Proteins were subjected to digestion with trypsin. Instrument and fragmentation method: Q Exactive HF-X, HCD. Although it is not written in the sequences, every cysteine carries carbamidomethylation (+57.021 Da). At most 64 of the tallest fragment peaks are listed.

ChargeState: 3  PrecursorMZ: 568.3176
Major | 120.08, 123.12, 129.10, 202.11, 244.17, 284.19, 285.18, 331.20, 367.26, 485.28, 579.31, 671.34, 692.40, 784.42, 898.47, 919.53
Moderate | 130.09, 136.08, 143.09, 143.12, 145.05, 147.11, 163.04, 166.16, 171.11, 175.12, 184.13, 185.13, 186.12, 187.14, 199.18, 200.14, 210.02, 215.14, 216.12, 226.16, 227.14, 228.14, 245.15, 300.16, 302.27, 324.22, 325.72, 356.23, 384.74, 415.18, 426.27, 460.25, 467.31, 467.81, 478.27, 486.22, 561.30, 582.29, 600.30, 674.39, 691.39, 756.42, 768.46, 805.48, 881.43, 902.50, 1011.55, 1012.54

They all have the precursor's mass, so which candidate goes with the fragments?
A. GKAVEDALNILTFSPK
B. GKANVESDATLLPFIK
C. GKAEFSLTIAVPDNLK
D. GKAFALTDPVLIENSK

Candidate A: GKAVEDALNILTFSPK. Matches (b and y ions) = 15 for A, 3 for B, 3 for C and 2 for D.

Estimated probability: 0.99
Ions assigned: imm(F) at 120.08, y1-H2O at 129.10, y1-NH3 at 130.09, internal AV-CO at 143.12, y1 at 147.11, internal AV at 171.11, internal AL at 185.13, b2 at 186.12, internal LT-CO at 187.14, internal KA at 200.14, internal LT at 215.14, y2-H2O at 226.16, y2-NH3 at 227.14, internal LN at 228.14, y2 at 244.17, internal AVE at 300.16, y3 at 331.20, b4 at 356.23, internal AVED at 415.18, y4-H2O at 460.25, y4 at 478.27, y5-H2O at 561.30, y5 at 579.31, b6-H2O at 582.29, b6 at 600.30, b7 at 671.34, y6-H2O at 674.39, y6 at 692.40, b8 at 784.42, y7 at 805.48, b9-NH3 at 881.43, b9 at 898.47, y8-NH3 at 902.50, y8 at 919.53, b10 at 1011.55